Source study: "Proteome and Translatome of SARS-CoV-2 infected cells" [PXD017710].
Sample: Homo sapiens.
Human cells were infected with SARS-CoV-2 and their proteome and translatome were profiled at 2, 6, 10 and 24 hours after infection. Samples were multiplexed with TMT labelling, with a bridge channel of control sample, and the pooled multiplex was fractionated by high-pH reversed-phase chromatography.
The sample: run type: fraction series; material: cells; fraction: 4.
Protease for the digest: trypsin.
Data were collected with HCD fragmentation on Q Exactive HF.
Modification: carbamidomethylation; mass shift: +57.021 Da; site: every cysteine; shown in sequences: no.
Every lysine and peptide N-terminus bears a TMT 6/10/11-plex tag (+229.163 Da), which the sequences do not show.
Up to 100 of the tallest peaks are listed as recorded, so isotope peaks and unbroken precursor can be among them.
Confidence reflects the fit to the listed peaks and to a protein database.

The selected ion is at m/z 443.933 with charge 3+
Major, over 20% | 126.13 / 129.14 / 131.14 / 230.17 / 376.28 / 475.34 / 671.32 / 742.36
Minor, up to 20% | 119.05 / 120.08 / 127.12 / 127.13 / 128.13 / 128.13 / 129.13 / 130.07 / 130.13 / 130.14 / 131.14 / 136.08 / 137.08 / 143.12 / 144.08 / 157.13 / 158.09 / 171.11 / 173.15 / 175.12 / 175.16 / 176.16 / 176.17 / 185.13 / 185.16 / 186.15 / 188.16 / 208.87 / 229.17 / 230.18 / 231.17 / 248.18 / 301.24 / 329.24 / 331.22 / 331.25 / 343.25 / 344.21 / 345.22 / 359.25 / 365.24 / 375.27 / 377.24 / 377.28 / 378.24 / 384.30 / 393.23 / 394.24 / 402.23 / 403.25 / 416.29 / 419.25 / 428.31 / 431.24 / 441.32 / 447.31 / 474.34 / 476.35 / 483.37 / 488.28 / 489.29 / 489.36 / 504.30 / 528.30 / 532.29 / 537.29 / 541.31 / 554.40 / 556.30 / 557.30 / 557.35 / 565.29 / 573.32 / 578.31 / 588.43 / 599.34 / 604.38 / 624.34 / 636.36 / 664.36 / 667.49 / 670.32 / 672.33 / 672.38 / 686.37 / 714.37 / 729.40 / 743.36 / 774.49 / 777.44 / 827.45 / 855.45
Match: YYDALVK
ID confidence: 0.99
Alternatives: n/a
Modified residues: only the fixed ones
Formula: C58[13C]8H102N10[15N]2O16
Monoisotopic mass: 1328.7746 Da
Matched intensity: 77%
Backbone bonds with an ion: 6 of 6
Protein: Ras GTPase-activating-like protein IQGAP2 (IQGAP2, Q13576)
Position in protein: 579-585
Organism: Homo sapiens
Residues whose order the peaks leave open: none
Ion assignments:
376.28  y1
475.34  y2
588.43  y3
774.49  y5
393.23  b1
556.30  b2
671.32  b3
742.36  b4
855.45  b5
359.25  y1-17
365.24  a1
528.30  a2
714.37  a4
827.45  a5
157.13  int. AL-28
185.13  int. AL
136.08  Y immonium
230.17  cleaved tag
126.13  reporter ion
127.12  reporter ion
127.13  reporter ion
128.13  reporter ion
128.13  reporter ion
129.13  reporter ion
129.14  reporter ion
130.13  reporter ion
130.14  reporter ion
131.14  reporter ion
131.14  reporter ion
137.08  Y immonium isotope
231.17  cleaved tag isotope
377.28  y1 isotope
394.24  b1 isotope
476.35  y2 isotope
557.30  b2 isotope
672.33  b3 isotope
743.36  b4 isotope